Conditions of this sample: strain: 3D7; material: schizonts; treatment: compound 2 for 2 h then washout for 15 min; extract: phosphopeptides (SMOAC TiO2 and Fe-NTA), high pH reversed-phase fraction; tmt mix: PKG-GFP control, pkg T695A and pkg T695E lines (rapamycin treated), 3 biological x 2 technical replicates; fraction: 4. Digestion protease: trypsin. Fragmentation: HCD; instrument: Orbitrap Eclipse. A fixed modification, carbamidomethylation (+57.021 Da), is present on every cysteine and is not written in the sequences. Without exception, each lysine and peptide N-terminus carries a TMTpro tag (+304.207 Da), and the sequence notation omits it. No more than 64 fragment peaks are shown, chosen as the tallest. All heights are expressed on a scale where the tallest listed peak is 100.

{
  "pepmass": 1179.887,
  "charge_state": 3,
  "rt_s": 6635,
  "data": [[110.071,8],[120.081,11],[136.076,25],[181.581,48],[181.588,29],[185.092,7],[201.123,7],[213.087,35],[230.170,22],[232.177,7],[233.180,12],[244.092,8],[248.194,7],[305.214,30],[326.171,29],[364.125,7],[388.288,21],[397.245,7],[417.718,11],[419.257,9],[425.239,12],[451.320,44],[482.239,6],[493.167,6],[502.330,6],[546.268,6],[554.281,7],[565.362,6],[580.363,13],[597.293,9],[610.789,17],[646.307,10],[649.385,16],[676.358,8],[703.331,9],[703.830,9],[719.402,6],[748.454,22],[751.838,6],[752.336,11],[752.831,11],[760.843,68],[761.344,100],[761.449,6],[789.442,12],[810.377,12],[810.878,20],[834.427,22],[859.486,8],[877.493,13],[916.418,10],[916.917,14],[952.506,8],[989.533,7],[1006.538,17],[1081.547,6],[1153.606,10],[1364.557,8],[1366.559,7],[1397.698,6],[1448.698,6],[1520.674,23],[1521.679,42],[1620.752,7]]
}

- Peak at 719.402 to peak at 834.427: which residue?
  Gap of 115.025 observed, consistent with residue mass 115.027 for aspartate (D).

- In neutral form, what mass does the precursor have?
  A neutral mass of 3536.639 Da follows from (m/z − 1.00728) × 3.

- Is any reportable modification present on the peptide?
  Yes. Modification entry: phosphorylation on S22.

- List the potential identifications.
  {"REEDEQEANDVPDLVENFEEVS(ph)KE": 0.99}

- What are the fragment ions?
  [(580.363, "y2"), (719.402, "b3"), (834.427, "b4"), (417.718, "b4²⁺"), (482.239, "b5²⁺"), (546.268, "b6²⁺"), (610.789, "b7²⁺"), (646.307, "b8²⁺"), (703.331, "b9²⁺"), (1520.674, "b10"), (760.843, "b10²⁺"), (810.377, "b11²⁺"), (916.418, "b13²⁺"), (649.385, "y3-H3PO4"), (748.454, "y4-H3PO4"), (877.493, "y5-H3PO4"), (1006.538, "y6-H3PO4"), (1153.606, "y7-H3PO4"), (751.838, "b10-H2O²⁺"), (752.336, "b10-NH3²⁺"), (326.171, "internal-PDL"), (425.239, "internal-VPDL"), (554.281, "internal-PDLVE"), (120.081, "imm(F)"), (305.214, "whole tag"), (703.830, "b9²⁺ isotope"), (752.831, "b10-NH3²⁺ isotope"), (761.344, "b10²⁺ isotope"), (810.878, "b11²⁺ isotope"), (916.917, "b13²⁺ isotope"), (1521.679, "b10 isotope")]

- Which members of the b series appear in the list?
  b3, b4, b5, b6, b7, b8, b9, b10, b11 and b13.

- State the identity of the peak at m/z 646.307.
  That peak, m/z 646.307, is b8²⁺: the first 8 residues (REEDEQEA), charge 2+.

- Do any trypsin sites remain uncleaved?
  The sequence shows 2: after R1 and K23.

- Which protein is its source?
  Nascent polypeptide-associated complex subunit beta (PF3D7_1426100, Q8ILK2), residues 148 to 171.